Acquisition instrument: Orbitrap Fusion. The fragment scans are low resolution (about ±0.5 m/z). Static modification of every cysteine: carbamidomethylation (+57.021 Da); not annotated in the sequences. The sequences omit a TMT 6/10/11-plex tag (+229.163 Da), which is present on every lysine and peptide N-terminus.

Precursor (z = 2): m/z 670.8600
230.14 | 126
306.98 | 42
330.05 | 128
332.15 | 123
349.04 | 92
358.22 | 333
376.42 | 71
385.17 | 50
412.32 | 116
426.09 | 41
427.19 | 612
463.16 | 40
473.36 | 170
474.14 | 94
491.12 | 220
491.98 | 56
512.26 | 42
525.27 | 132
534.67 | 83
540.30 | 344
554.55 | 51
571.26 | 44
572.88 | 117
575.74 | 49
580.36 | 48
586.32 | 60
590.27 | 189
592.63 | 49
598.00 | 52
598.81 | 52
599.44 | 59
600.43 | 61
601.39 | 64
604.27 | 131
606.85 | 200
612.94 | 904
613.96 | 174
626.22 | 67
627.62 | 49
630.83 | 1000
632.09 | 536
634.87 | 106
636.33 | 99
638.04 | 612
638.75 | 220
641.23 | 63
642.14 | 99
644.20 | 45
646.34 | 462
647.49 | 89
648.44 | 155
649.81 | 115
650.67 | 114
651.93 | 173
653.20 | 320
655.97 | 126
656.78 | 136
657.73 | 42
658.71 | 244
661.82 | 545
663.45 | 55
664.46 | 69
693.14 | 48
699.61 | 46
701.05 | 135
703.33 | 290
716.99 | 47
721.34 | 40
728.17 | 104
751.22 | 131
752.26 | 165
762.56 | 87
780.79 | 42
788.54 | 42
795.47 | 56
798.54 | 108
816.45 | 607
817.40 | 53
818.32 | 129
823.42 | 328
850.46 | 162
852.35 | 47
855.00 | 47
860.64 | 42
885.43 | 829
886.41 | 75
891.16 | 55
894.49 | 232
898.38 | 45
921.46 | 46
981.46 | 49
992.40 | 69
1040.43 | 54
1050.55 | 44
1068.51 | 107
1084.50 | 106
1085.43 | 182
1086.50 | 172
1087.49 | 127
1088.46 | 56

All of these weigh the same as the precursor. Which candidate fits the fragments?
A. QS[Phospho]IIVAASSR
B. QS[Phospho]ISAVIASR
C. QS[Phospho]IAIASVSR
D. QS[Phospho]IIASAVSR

A = QS[Phospho]IIVAASSR. Per candidate, the matched b and y ions number 12 for A, 6 for B, 7 for C and 8 for D.

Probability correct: 99%
What each peak is:
332.15  y3-NH3+
349.04  y3+
358.22  b1+
427.19  b2-H3PO4+
491.12  y5+
491.98  y5+ 13C
525.27  b2+
540.30  b3-H3PO4+
590.27  y6+
661.82  p-H2O++
703.33  y7+
751.22  b4+
816.45  y8+
817.40  y8+ 13C
823.42  b6-H3PO4+
850.46  b5+
885.43  y9-H3PO4+
886.41  y9-H3PO4+ 13C
894.49  b7-H3PO4+
921.46  b6+
981.46  b8-H3PO4+
992.40  b7+
1068.51  b9-H3PO4+